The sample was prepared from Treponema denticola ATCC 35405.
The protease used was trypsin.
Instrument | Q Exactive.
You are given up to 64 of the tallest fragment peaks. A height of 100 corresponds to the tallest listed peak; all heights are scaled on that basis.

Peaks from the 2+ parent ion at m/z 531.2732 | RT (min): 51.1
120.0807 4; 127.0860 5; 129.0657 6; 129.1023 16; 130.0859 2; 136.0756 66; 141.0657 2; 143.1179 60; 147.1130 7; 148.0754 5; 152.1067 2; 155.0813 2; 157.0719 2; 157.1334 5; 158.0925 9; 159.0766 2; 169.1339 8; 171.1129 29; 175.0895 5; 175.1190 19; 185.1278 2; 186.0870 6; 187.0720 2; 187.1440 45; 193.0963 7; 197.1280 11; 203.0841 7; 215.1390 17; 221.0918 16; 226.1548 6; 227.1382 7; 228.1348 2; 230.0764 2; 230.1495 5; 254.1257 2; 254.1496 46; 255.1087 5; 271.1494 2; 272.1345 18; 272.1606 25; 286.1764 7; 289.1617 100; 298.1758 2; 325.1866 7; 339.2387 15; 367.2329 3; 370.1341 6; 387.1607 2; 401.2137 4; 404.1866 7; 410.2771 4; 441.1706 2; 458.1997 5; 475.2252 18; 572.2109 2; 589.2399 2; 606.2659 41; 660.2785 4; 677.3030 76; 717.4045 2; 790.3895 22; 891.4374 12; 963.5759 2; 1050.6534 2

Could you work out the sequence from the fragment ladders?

In neutral form, the 2+ precursor at m/z 531.2732 has a mass of 1060.532 Da.

y ions read from the C-terminal end; the starting point is water plus a proton (19.018):
y1 175.1190: +156.1012 = R
y2 289.1617: +114.0427 = N
y3 404.1866: +115.0249 = D
y4 475.2252: +71.0386 = A
y5 606.2659: +131.0407 = M
y6 677.3030: +71.0371 = A
y7 790.3895: +113.0865 = L/I
y8 891.4374: +101.0479 = T
Subtract the last y ion from the whole peptide (MH+): 170.10 = a gap (could be A + V, or G + L/I, in either order)

b ions, from the N-terminus, starting at a proton (1.007):
b2 171.1129: +170.1056 = a gap (could be A + V, or G + L/I, in either order)
b3 272.1606: +101.0477 = T

So far the sequence reads (170.1056 Da)TLAMADNR, with masses in place of the unread parts. Any L could be I.

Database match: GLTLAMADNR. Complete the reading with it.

The gap of 170.1056 is GL, calculated 170.106.
Peptide mass: 1060.534 Da (calculated).

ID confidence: almost certain
Fragment matches: a2 at 143.1179 | LA-CO internal at 157.1334 | y1-NH3 at 158.0925 | AD-CO internal at 159.0766 | b2 at 171.1129 | AM-CO internal at 175.0895 | y1 at 175.1190 | LA internal at 185.1278 | AD internal at 187.0720 | LT-CO internal at 187.1440 | LT-H2O internal at 197.1280 | AM internal at 203.0841 | LT internal at 215.1390 | DN internal at 230.0764 | b3-H2O at 254.1496 | y2-H2O at 271.1494 | y2-NH3 at 272.1345 | b3 at 272.1606 | TLA internal at 286.1764 | y2 at 289.1617 | b4-H2O at 367.2329 | y3-NH3 at 387.1607 | y3 at 404.1866 | y4-NH3 at 458.1997 | y4 at 475.2252 | y5-NH3 at 589.2399 | y5 at 606.2659 | y6-NH3 at 660.2785 | y6 at 677.3030 | y7 at 790.3895 | y8 at 891.4374